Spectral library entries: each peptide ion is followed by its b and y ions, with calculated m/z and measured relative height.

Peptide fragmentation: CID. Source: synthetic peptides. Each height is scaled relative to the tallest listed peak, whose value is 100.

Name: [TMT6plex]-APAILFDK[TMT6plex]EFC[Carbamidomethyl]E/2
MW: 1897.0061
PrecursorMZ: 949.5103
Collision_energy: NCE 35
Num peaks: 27
301.207 27 b1
308.091 2 y2
398.260 4 b2
455.159 1 y3
469.297 19 b3
582.381 32 b4
584.202 3 y4
602.281 2 y7(2+)
657.913 16 b8(2+)
658.823 1 y8(2+)
695.465 31 b5
715.365 2 y9(2+)
722.434 57 b9(2+)
795.968 35 b10(2+)
799.410 18 y11(2+)
842.534 31 b6
875.984 57 b11(2+)
957.561 32 b7
1056.487 32 y6
1203.555 48 y7
1314.819 3 b8
1316.639 45 y8
1429.724 10 y9
1443.861 4 b9
1500.761 4 y10
1590.930 1 b10
1597.813 100 y11

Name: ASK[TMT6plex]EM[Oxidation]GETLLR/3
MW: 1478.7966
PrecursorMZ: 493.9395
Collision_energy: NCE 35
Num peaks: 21
159.076 3 b2
175.119 17 y1
258.671 7 b3(2+)
288.203 14 y2
323.192 7 b4(2+)
344.703 7 y6(2+)
396.710 41 b5(2+)
401.287 17 y3
418.221 34 y7(2+)
425.221 10 b6(2+)
482.742 55 y8(2+)
502.335 45 y4
516.334 24 b3
540.266 14 b8(2+)
596.808 10 b9(2+)
631.377 21 y5
645.377 24 b4
653.350 24 b10(2+)
661.371 41 y9(2+)
688.399 100 y6
835.434 14 y7

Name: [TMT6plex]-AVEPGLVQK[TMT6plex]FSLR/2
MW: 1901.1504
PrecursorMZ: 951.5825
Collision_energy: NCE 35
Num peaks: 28
301.207 16 b1
400.276 26 b2
522.303 4 y4
529.318 74 b3
610.390 1 y8(2+)
626.371 1 b4
683.393 5 b5
687.427 55 y10(2+)
690.934 4 b9(2+)
751.948 7 y11(2+)
764.469 4 b10(2+)
796.477 9 b6
801.482 11 y12(2+)
807.985 9 b11(2+)
864.527 16 b12(2+)
879.561 8 y5
895.545 11 b7
1007.620 7 y6
1023.604 1 b8
1106.688 9 y7
1219.772 4 y8
1276.794 5 y9
1373.847 100 y10
1380.861 3 b9
1502.889 24 y11
1527.930 4 b10
1601.958 20 y12
1728.046 5 b12

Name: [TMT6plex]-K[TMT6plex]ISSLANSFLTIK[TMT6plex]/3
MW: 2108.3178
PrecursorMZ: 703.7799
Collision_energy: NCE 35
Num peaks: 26
294.218 2 b1(2+)
350.760 2 b2(2+)
376.276 49 y1
394.276 5 b3(2+)
437.792 14 b4(2+)
489.360 53 y2
494.334 27 b5(2+)
529.852 44 b6(2+)
587.428 76 b1
590.407 92 y3
630.390 100 b8(2+)
703.492 12 y4
760.466 60 b10(2+)
787.544 2 b3
810.990 35 b11(2+)
850.560 21 y5
867.532 5 b12(2+)
874.576 2 b4
937.592 11 y6
987.660 4 b5
1051.635 10 y7
1058.697 7 b6
1122.672 4 y8
1172.740 3 b7
1259.772 2 b8
1406.841 2 b9

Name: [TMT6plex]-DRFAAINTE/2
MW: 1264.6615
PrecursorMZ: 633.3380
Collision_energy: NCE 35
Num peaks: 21
249.108 11 y2
345.197 36 b1
360.206 5 b4(2+)
363.151 4 y3
395.724 12 b5(2+)
452.266 23 b6(2+)
461.243 10 y8(2+)
476.235 1 y4
501.298 21 b2
509.288 100 b7(2+)
547.272 3 y5
559.811 56 b8(2+)
618.309 3 y6
648.367 2 b3
719.404 7 b4
765.378 2 y7
790.441 21 b5
903.525 38 b6
921.479 32 y8
1017.568 26 b7
1118.616 2 b8